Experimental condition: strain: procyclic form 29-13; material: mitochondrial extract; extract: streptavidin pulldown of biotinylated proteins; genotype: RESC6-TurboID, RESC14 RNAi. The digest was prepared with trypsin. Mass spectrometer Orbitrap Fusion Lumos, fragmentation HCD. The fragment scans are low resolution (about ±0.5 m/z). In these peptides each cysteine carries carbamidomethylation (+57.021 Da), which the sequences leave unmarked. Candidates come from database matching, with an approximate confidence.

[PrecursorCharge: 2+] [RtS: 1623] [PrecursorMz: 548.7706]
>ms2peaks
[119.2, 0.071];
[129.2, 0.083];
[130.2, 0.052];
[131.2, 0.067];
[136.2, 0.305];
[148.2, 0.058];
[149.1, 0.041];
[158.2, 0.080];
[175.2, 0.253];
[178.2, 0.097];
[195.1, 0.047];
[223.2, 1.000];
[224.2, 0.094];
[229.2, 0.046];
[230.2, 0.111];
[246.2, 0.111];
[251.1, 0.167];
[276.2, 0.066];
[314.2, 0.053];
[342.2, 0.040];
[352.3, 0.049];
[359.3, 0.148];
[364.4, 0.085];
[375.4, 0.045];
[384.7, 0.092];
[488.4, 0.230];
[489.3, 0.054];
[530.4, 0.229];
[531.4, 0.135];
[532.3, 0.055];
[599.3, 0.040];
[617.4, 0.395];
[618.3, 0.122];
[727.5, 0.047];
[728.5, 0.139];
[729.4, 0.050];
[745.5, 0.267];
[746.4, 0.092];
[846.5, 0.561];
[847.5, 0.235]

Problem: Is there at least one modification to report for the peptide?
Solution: No, nothing to report.

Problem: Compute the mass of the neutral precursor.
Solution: 1095.527 Da, the result of (m/z minus 1.00728) times 2.

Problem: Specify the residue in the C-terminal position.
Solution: R, arginine.

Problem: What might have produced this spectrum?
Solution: SYTQEELAR
Chance of being right: 99%

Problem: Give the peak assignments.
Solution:
ion	m/z
a2	223.2
y7	846.5
y5	617.4
imm. Y	136.2
y6	745.5
y1	175.2
y7 iso1	847.5
y4	488.4
b2	251.1
y3	359.3
y6-NH3	728.5
y5 iso1	618.3
y2	246.2
y6 iso1	746.4
y6-H2O 2+	364.4
y1-NH3	158.2
y4 iso1	489.3
y6-NH3 iso1	729.4
b3	352.3
y6-H2O	727.5
y2-NH3	229.2
y5-H2O	599.3
y3-NH3	342.2

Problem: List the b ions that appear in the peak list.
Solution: b2 and b3.

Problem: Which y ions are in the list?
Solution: y1, y2, y3, y4, y5, y6 and y7.

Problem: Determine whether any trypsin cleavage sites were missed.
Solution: None present.